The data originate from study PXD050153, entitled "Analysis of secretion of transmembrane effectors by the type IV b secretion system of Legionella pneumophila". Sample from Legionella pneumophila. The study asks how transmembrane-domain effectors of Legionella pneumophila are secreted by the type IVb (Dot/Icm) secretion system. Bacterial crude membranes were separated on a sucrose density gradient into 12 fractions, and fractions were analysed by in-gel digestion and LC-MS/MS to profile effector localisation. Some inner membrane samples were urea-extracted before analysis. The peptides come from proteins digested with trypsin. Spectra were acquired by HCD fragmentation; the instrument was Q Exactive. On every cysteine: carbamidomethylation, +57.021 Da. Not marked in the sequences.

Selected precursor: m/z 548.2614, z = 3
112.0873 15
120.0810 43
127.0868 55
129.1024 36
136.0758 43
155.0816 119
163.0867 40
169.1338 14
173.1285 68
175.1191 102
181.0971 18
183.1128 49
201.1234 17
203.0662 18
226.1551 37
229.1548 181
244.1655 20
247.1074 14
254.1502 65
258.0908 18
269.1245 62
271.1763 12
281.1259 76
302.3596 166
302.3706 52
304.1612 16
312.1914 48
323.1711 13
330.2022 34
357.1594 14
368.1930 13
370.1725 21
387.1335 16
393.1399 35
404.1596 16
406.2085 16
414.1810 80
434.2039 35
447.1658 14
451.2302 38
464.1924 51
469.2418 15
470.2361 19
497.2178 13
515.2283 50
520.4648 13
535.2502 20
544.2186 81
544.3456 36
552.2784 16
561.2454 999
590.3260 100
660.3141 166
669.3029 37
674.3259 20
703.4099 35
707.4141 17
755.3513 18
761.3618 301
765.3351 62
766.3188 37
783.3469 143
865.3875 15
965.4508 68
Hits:
- GPVCTPGNVTVPCER: 0.99
Modified residues: only the fixed ones
Mass error: +1.3 ppm
Matched intensity: 71%
Cleavages seen: 12 of 14
Residues the ladder does not order: G1-P2, P6-G7
Peak assignments: 112.0873 -> imm R-NH3; 127.0868 -> a2; 155.0816 -> b2; 173.1285 -> internal-VT-CO; 175.1191 -> y1; 183.1128 -> internal-VT-H2O; 201.1234 -> internal-VT; 226.1551 -> a3; 254.1502 -> b3; 258.0908 -> internal-PC; 269.1245 -> internal-PGN; 281.1259 -> y4²⁺; 304.1612 -> y2; 357.1594 -> internal-PVC; 368.1930 -> internal-PGNV; 370.1725 -> internal-TPGN; 387.1335 -> internal-PCE; 414.1810 -> b4; 447.1658 -> y3-NH3; 464.1924 -> y3; 469.2418 -> internal-PGNVT; 497.2178 -> b5-H2O; 515.2283 -> b5; 544.2186 -> y4-NH3; 561.2454 -> y4; 660.3141 -> y5; 669.3029 -> b7; 755.3513 -> a8; 761.3618 -> y6; 765.3351 -> b8-H2O; 766.3188 -> b8-NH3; 783.3469 -> b8; 865.3875 -> b9-NH3; 965.4508 -> b10-H2O